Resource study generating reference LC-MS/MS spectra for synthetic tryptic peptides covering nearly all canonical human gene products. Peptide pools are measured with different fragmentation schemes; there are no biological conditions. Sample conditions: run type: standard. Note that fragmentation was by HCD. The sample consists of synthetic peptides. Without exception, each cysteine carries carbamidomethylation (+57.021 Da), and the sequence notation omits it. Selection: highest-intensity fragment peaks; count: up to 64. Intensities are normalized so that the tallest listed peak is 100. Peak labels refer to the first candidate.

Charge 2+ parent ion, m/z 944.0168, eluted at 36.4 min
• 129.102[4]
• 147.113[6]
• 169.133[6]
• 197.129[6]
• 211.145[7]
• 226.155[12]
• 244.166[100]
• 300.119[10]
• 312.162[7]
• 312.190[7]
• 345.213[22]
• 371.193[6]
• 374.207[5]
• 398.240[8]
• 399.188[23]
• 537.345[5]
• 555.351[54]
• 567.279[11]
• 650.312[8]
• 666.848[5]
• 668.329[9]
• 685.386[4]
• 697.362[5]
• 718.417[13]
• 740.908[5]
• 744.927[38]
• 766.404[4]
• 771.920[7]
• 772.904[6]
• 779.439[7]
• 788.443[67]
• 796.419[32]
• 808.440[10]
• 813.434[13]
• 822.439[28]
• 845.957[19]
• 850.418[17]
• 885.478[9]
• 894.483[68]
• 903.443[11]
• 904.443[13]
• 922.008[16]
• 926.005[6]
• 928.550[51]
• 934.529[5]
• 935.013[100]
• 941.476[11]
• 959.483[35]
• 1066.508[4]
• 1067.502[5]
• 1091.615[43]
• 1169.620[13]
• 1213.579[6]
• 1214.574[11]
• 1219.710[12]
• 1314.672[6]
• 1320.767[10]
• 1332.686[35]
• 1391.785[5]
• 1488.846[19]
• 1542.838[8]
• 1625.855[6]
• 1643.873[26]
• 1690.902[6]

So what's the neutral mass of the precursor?
Using (m/z − 1.00728) × 2, the mass is 1886.019 Da.

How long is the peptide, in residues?
It has 17 residues.

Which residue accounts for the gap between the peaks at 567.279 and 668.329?
Gap of 101.050 observed, consistent with residue mass 101.048 for threonine (T).

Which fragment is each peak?
y1 147.113; y2 244.166; y3 345.213; y5 555.351; y6 718.417; y8 928.550; y9 1091.615; y10 1219.710; y11 1320.767; y12 1391.785; y13 1488.846; y13++ 744.927; y14++ 788.443; y15 1690.902; y15++ 845.957; y16++ 894.483; b2 197.129; b4 399.188; b6 567.279; b7 668.329; b8 796.419; b9 959.483; b11 1169.620; b12 1332.686; b12++ 666.848; b14++ 771.920; b15 1643.873; b15++ 822.439; y1-H2O 129.102; y2-H2O 226.155; y5-H2O 537.345; y14-H2O++ 779.439; y16-H2O++ 885.478; b7-H2O 650.312; b9-H2O 941.476; b12-H2O 1314.672; b15-H2O 1625.855; b15-H2O++ 813.434; a2 169.133; a4 371.193; precursor-H2O++ 935.013; int(PI) 211.145; int(PDS) 300.119; int(PLT) 312.190; int(YPI) 374.207; int(PATK) 398.240

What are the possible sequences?
VPDSPATKYPIYPLTPK (0.99)